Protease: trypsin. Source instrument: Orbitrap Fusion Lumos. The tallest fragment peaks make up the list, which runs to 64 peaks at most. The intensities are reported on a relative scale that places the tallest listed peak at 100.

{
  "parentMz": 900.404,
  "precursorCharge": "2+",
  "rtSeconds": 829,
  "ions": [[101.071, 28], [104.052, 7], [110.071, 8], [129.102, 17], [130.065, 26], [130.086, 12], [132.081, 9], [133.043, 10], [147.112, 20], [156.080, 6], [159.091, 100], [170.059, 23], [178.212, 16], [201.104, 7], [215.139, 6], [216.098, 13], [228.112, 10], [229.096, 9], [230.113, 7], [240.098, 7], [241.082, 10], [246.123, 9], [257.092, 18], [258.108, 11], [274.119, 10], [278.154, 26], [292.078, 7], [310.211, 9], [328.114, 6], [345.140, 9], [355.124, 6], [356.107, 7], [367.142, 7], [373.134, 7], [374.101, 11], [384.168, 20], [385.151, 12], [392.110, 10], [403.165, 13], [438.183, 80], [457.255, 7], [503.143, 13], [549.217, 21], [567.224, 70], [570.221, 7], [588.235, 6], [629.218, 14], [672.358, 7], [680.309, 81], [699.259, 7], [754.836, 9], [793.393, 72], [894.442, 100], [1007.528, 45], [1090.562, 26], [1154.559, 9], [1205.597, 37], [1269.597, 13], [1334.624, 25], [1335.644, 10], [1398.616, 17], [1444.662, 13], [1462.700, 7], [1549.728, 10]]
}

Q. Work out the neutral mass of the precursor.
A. 1798.793 Da, the result of (m/z minus 1.00728) times 2.

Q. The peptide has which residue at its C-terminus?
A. K, that is, lysine.

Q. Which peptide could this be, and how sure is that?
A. WSQEDM[Oxidation]LTLLEC[Carbamidomethyl]MK
ID confidence: very high, 99%

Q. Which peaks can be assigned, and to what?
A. 101.071 -> imm Q, 104.052 -> imm M, 129.102 -> y1-H2O+, 130.086 -> y1-NH3+, 133.043 -> imm C(cam), 147.112 -> y1+, 159.091 -> imm W, 215.139 -> internal-LT, 216.098 -> internal-SQ, 230.113 -> internal-QE-CO, 240.098 -> internal-QE-H2O, 246.123 -> a2+, 258.108 -> internal-QE, 274.119 -> b2+, 278.154 -> y2+, 292.078 -> internal-C[Carbamidomethyl]M, 345.140 -> internal-SQE, 355.124 -> internal-QED-H2O, 373.134 -> internal-QED, 374.101 -> internal-EDM[Oxidation]-H2O, 384.168 -> b3-H2O+, 385.151 -> b3-NH3+, 392.110 -> internal-EDM[Oxidation], 403.165 -> internal-LEC[Carbamidomethyl], 438.183 -> y3+, 549.217 -> y4-H2O+, 567.224 -> y4+, 629.218 -> b5-NH3+, 680.309 -> y5+, 754.836 -> y12-H2O++, 793.393 -> y6+, 894.442 -> y7+, 1007.528 -> y8+, 1090.562 -> y9-CH4SO+, 1154.559 -> y9+, 1269.597 -> y10+, 1334.624 -> y11-CH4SO+, 1398.616 -> y11+, 1549.728 -> y13-CH4SO+

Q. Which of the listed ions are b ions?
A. b2.

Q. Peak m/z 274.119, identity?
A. m/z 274.119 is b2+: the first 2 residues (WS), charge 1+.